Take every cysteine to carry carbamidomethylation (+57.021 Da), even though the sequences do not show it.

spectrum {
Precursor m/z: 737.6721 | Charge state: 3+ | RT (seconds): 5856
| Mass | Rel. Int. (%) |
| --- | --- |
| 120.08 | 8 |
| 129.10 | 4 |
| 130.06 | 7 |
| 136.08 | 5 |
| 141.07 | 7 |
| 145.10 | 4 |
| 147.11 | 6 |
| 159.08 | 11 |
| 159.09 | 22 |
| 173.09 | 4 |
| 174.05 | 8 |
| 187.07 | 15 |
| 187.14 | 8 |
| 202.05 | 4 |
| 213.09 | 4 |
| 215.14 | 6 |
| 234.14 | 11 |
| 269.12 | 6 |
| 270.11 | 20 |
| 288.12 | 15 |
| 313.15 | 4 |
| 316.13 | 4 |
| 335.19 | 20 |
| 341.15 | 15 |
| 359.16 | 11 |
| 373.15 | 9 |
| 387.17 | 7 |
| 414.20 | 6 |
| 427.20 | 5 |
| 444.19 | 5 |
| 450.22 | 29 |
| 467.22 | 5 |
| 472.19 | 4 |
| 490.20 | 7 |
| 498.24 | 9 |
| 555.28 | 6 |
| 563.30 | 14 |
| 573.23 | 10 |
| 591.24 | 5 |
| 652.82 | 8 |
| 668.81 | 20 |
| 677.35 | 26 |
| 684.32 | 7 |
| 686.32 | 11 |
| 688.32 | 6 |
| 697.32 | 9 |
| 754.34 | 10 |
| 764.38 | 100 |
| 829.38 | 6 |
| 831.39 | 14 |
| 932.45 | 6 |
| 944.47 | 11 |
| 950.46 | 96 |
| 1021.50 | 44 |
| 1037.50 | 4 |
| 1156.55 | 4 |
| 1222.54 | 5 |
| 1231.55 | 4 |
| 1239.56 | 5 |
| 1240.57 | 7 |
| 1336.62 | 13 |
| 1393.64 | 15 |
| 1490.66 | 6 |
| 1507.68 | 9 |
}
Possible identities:
#1 GETAMTINGPW[Dioxidation]AWSNIDTSK	90%
Mods: dioxidation on W11
Error: -0.2 ppm
Bond coverage: 18 of 19
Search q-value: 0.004
Precursor neutral mass: 2209.994 Da
Residues whose order the peaks leave open: G1-E2
Marked peaks:
m/z 129.10: y1-H2O
m/z 145.10: int TA-CO
m/z 147.11: y1
m/z 159.08: a2
m/z 173.09: int TA
m/z 187.07: b2
m/z 187.14: int TI-CO
m/z 215.14: int TI
m/z 234.14: y2
m/z 269.12: int NGP
m/z 270.11: b3-H2O
m/z 288.12: b3
m/z 316.13: int PW[Dioxidation]
m/z 335.19: y3
m/z 341.15: b4-H2O
m/z 359.16: b4
m/z 373.15: int GPW[Dioxidation]
m/z 387.17: int PW[Dioxidation]A
m/z 444.19: int GPW[Dioxidation]A
m/z 450.22: y4
m/z 467.22: y8-NH3^2+
m/z 472.19: b5-H2O
m/z 490.20: b5
m/z 563.30: y5
m/z 573.23: b6-H2O
m/z 591.24: b6
m/z 668.81: y11^2+
m/z 677.35: y6
m/z 686.32: b7-H2O
m/z 688.32: y12-H2O^2+
m/z 697.32: y12^2+
m/z 754.34: y13^2+
m/z 764.38: y7
m/z 932.45: y8-H2O
m/z 950.46: y8
m/z 1021.50: y9
m/z 1222.54: y10-NH3
m/z 1239.56: y10
m/z 1240.57: y10 isotope
m/z 1336.62: y11
m/z 1393.64: y12
m/z 1490.66: y13-NH3
m/z 1507.68: y13

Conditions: The biological material was derived from Homo sapiens. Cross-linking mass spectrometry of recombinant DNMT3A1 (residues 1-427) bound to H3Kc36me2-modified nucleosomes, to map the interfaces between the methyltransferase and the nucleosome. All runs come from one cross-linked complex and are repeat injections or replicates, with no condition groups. DNMT3A1(1-427):H3Kc36me2 nucleosome complex cross-linked with EDC/sulfo-NHS, high-MW SDS-PAGE bands excised, trypsin digested, StageTip desalted; EASY-Spray 50 cm C18 nanoLC, Orbitrap Fusion Lumos, DDA, HCD, high/high acquisition. Proteins were proteolysed with trypsin. Data were collected on Orbitrap Fusion Lumos.